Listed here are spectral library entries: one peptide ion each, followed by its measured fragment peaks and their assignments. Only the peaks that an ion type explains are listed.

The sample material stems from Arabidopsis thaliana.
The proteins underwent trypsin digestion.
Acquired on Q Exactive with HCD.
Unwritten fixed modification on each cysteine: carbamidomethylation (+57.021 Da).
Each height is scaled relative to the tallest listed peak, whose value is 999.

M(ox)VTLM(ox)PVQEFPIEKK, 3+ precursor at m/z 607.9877
129.10; 258 = y(1)-H2O
130.09; 142 = y(1)-NH3
147.11; 127 = y(1)
183.11; 140 = b(2)-CH4SO
219.12; 842 = a(2)
247.11; 275 = b(2)
275.21; 294 = y(2)
284.16; 130 = b(3)-CH4SO
307.70; 150 = y(5)++
330.15; 183 = b(3)-H2O
340.19; 240 = internal-PIE
348.16; 192 = b(3)
386.24; 230 = y(3)-H2O
404.25; 175 = y(3)
405.18; 167 = internal-QEF
443.23; 306 = b(4)-H2O
461.24; 325 = b(4)
468.28; 170 = internal-PIEK
544.28; 547 = b(5)-CH4SO
614.39; 999 = y(5)
761.45; 586 = y(6)
890.49; 392 = y(7)
1001.53; 578 = y(8)-NH3
1018.55; 647 = y(8)
1214.67; 606 = y(10)
Probability correct: 99%

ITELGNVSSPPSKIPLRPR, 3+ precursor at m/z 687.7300
187.14; 191 = a(2)
197.13; 379 = b(2)-H2O
213.09; 61 = internal-TE-H2O
215.14; 217 = b(2)
231.10; 134 = internal-TE
272.17; 59 = y(2)
326.17; 350 = b(3)-H2O
344.18; 179 = b(3)
410.24; 90 = internal-PPSK
532.34; 96 = y(9)++
572.36; 135 = y(10)-NH3++
580.87; 551 = y(10)++
621.38; 118 = y(5)-NH3
624.38; 276 = y(11)++
638.41; 219 = y(5)
659.38; 74 = y(12)-NH3++
667.90; 810 = y(12)++
717.44; 314 = y(13)++
765.94; 78 = y(14)-NH3++
774.45; 200 = y(14)++
774.95; 249 = y(14)++ M+1
794.45; 141 = y(15)-NH3++
802.97; 999 = y(15)++
859.51; 331 = y(16)++
860.01; 470 = y(16)++ M+1
915.52; 115 = y(17)-NH3++
916.02; 162 = y(17)-NH3++ M+1
924.03; 362 = y(17)++
974.56; 220 = y(18)++
1063.68; 70 = y(9)
1143.70; 74 = y(10)-NH3
1160.73; 84 = y(10)
Probability correct: 99%